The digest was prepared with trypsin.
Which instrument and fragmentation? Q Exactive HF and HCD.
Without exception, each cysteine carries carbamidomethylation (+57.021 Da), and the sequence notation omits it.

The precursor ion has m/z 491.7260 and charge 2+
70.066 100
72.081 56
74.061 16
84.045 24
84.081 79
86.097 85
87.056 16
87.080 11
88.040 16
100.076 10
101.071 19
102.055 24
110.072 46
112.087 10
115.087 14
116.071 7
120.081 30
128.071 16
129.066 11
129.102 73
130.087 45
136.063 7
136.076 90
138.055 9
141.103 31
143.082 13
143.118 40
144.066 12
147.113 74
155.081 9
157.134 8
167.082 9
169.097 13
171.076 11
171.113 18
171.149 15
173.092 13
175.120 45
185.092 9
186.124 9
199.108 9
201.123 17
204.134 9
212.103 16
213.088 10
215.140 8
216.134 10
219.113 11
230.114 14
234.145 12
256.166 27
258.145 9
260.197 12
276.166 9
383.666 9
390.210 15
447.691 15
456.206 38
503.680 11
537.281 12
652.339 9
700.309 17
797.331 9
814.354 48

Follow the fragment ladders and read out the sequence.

The precursor at m/z 491.7260, charge 2+, has a neutral mass of 981.437 Da.

We read the y series from the C-terminus, starting from water plus a proton (19.018):
y1 175.120: +156.102 = R
y2 276.166: +101.046 = T
y3 390.210: +114.044 = N
y4 537.281: +147.071 = F
y5 700.309: +163.028 = M(+31.99)
y6 814.354: +114.045 = N
From: last y ion; to: whole peptide (MH+); difference: 168.09 = a mass that would fit A + P

These steps get as far as (168.09 Da)NM[+31.9898]FNTR, leaving the gaps open.

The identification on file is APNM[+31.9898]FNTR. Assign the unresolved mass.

AP weighs 168.090, for the gap of 168.09.
Peptide mass: 981.434 Da (calculated).

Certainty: high, 90%
Assignments:
immonium P: 70.066
immonium T: 74.061
immonium N: 87.056
immonium R-NH3: 112.087
immonium F: 120.081
a2: 141.103
b2: 169.097
y1: 175.120
y2: 276.166
y3: 390.210
y7-NH3++: 447.691
y7++: 456.206
y4: 537.281
y5: 700.309
y6-NH3: 797.331
y6: 814.354